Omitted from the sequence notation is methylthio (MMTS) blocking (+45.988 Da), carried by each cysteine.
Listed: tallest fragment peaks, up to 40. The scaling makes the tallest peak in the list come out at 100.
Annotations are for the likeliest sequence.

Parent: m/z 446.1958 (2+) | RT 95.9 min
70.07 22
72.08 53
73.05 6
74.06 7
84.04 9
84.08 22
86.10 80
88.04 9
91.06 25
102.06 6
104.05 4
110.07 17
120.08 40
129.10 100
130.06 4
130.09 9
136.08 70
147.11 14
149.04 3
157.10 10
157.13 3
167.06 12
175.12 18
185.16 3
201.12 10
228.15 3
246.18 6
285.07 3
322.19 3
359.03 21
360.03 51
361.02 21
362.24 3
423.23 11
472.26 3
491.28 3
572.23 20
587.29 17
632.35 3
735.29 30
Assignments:
m/z 175.12: y1 +R
m/z 322.19: y2 +F
m/z 423.23: y3 +T
m/z 572.23: y4 +C
m/z 735.29: y5 +Y
m/z 157.10: b2 +GV
m/z 129.10: a2
m/z 72.08: Imm-V
m/z 74.06: Imm-T
m/z 120.08: Imm-F
m/z 136.08: Imm-Y
Candidate: GVYCTFR, very strong, 99%
PTMs: only the fixed ones
Molecular formula: C39H58N10O10S2
Monoisotopic mass: 890.3779 Da
Precursor mass error: -0.9 ppm
Bond coverage: 5 of 6
Species: Saccharomyces cerevisiae
Precursor neutral mass: 890.377 Da
Residues whose order the peaks leave open: G1-V2

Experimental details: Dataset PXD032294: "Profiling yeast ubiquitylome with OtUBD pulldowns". The sample derives from Saccharomyces cerevisiae. Sample details: material: whole cell lysate, affinity pulldown eluate; medium: YPD; time: mid-exponential phase. Digestion protease: trypsin. Analysis was carried out on Q Exactive.